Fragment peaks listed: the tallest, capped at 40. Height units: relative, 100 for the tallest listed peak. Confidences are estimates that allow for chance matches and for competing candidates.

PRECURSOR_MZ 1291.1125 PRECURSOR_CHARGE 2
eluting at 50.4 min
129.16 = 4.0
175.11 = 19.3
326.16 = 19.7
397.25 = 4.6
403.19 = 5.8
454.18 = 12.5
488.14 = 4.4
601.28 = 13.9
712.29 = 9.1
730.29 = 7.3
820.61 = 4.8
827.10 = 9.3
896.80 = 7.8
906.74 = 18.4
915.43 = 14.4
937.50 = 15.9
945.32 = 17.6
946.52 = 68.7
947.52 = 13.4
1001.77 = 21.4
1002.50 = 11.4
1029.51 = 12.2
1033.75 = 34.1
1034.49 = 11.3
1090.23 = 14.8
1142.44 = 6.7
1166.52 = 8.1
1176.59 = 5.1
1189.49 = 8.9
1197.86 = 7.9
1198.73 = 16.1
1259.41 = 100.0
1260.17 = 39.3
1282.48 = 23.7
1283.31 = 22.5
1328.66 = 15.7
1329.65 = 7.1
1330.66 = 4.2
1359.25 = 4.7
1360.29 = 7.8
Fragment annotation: 175.11: y1; 326.16: y2; 454.18: y3; 601.28: y4; 730.29: y5; 915.43: y7; 1029.51: y8; 1142.44: y9; 1328.66: y10; 1033.75: y16++; 1090.23: y17++; 403.19: b4; 712.29: y5-H2O; 488.14: a5; 1329.65: y10 13C
Proposed sequence: SVSELPIM[+15.9949]HQDWLNGKEFKC[+47.9847]R - 0.90
PTMs: oxidation on M8 and trioxidation on C20
Molecular formula: C111H173N31O36S2
Mass error: +0.1 ppm
Bond coverage: 11 of 20
Neutral mass: 2580.210 Da

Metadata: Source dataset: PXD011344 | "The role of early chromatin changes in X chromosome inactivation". The analysed material came from Mus musculus. Sample conditions: strain: TX1072 female embryonic stem cell line or derived clone; material: embryonic stem cell nuclear extract; extract: anti-FLAG immunoprecipitation, on-bead digest. Digestion enzyme: trypsin. Setup: Orbitrap Fusion, HCD. Fragment m/z values are accurate only to about 0.5.